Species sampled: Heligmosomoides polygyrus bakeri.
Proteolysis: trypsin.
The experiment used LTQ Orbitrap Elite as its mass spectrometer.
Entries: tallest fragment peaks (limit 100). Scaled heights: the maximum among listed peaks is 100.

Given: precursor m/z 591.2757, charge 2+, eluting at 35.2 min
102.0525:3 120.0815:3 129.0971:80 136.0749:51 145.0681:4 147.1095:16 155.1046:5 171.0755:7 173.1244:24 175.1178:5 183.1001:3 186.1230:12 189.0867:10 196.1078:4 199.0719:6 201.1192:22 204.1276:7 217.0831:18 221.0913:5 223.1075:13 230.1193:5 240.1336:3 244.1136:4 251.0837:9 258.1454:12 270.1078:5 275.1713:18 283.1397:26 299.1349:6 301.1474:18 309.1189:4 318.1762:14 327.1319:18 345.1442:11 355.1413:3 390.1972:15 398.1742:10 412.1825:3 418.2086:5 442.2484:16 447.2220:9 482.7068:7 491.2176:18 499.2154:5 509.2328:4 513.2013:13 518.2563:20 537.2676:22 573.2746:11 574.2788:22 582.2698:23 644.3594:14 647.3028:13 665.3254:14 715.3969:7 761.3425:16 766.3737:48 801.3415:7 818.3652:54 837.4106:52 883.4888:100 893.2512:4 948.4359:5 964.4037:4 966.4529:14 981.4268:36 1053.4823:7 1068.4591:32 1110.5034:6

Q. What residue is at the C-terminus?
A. Lysine (K).

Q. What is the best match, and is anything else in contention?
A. AGSEATQFDQK
Assignment confidence: high
Close rivals: nothing close

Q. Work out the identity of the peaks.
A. imm. F (120.0815) | y2-NH3 (258.1454) | y2 (275.1713) | b4-H2O (327.1319) | b4 (345.1442) | y3 (390.1972) | b6-H2O (499.2154) | y4 (537.2676) | prec-H2O++ (582.2698) | y5 (665.3254) | y6 (766.3737) | y7 (837.4106) | y8-H2O (948.4359) | y8 (966.4529) | y9 (1053.4823) | y10 (1110.5034)

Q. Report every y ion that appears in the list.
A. y2, y3, y4, y5, y6, y7, y8, y9 and y10.